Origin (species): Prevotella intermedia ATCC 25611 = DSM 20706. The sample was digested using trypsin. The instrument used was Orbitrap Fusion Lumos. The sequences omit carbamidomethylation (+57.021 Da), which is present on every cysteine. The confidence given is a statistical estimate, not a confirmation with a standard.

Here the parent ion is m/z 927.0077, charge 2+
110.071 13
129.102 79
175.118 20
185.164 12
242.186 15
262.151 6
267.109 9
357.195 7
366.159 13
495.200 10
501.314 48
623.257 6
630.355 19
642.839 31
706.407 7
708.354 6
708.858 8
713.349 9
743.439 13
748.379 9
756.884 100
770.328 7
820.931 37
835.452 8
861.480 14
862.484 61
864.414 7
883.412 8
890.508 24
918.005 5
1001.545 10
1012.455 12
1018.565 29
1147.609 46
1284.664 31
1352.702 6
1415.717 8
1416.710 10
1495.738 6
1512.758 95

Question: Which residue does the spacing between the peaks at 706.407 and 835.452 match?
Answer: Gap of 129.045 observed, consistent with residue mass 129.043 for glutamate (E).

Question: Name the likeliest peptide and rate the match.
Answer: VLKPMHEQFIEPTKR
Probability: 99%
Next best: none close

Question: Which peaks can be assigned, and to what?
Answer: 110.071 [Imm-H], 175.118 [y1], 185.164 [a2], 242.186 [int(LK)], 267.109 [int(HE)], 357.195 [int(KPM)], 366.159 [int(PMH)], 495.200 [int(PMHE)], 501.314 [y4], 623.257 [int(PMHEQ)], 630.355 [y5], 642.839 [y10++], 706.407 [b6], 708.354 [y11++], 708.858 [y11++ isotope], 743.439 [y6], 756.884 [y12++], 770.328 [int(PMHEQF)], 820.931 [y13++], 835.452 [b7], 890.508 [y7], 918.005 [precursor-H2O++], 1001.545 [y8-NH3], 1018.565 [y8], 1147.609 [y9], 1284.664 [y10], 1352.702 [b11], 1415.717 [y11], 1416.710 [y11 isotope], 1495.738 [y12-NH3], 1512.758 [y12]

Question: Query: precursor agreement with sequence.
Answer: -1.1 ppm, based on a calculated m/z of 927.0087.

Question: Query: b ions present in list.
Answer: b6, b7 and b11.

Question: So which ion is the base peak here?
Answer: The ion at m/z 756.884 is y12++, corresponding to the last 12 residues (PMHEQFIEPTKR), charge 2+.